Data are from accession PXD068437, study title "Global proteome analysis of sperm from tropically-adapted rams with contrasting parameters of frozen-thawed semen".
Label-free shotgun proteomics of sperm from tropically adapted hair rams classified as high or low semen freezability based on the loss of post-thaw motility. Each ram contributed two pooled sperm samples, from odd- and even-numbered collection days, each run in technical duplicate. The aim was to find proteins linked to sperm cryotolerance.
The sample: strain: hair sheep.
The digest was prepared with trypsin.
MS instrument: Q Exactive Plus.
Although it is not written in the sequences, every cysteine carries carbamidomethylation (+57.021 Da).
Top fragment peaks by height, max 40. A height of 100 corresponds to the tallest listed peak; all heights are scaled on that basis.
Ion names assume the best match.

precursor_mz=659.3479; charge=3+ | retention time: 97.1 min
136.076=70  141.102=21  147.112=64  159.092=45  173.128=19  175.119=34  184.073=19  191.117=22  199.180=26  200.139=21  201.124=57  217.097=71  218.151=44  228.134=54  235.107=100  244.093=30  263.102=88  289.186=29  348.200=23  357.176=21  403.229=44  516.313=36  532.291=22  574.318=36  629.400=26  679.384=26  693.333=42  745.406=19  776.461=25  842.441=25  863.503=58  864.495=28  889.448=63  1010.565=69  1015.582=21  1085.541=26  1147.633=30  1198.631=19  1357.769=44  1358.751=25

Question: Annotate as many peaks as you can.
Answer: 147.11 [y1] | 218.15 [y2] | 289.19 [y3] | 403.23 [y4] | 516.31 [y5] | 629.40 [y6] | 776.46 [y7] | 863.50 [y8] | 1010.57 [y9] | 1147.63 [y10] | 574.32 [y10²⁺] | 1357.77 [y12] | 679.38 [y12²⁺] | 263.10 [b2] | 200.14 [y2-H2O] | 201.12 [y2-NH3] | 235.11 [a2] | 228.13 [internal-LN] | 244.09 [internal-NE] | 348.20 [internal-PLH] | 357.18 [internal-LNE]

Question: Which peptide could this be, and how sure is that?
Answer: FDLNEPLHFSFLLNAAK
How sure: confident

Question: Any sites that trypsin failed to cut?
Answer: None.

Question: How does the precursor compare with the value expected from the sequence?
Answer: The calculated m/z comes out at 659.3474, for an error of +0.8 ppm.